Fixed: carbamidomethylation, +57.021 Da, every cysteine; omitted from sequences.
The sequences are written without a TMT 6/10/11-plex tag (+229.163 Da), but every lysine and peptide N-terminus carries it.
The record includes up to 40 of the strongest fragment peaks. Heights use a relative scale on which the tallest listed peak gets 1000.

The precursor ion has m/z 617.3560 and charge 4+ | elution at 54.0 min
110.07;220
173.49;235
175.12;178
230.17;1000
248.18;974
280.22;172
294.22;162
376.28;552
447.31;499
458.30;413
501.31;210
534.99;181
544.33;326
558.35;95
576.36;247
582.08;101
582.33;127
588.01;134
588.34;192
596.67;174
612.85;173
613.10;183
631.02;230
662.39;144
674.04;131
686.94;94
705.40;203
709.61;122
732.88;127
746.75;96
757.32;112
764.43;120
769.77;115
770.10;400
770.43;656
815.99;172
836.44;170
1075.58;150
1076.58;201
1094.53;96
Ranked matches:
* KLAEKDEEMEQ(deam)AK, 0.99
Mods: deamidation on Q11 | Precursor mass error: +3.7 ppm | Explained intensity: 53% | Cleavages seen: 8 of 12 | Observed mass: 2465.395 Da | Residues whose order the peaks leave open: L2-D6
Fragment annotation: {"y1": 376.28, "y2": 447.31, "y3": 576.36, "y4": 705.40, "y5": 836.44, "y7": 1094.53, "b1^2+": 294.22, "b6^2+": 686.94, "b6^3+": 458.30, "b7^3+": 501.31, "b8^2+": 815.99, "b8^3+": 544.33, "b9^3+": 588.01, "b10^3+": 631.02, "b11^3+": 674.04, "y3-18": 558.35, "precursor-18^4+": 612.85, "precursor-17^4+": 613.10, "tag ion": 230.17, "b9^3+ isotope": 588.34}

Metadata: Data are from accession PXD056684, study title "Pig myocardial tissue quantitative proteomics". The sample was obtained from Sus scrofa domesticus. Experimental condition: strain: Large White; material: myocardial tissue. Digestion protease: trypsin. Instrument used: Orbitrap Fusion. Fragmentation used: HCD.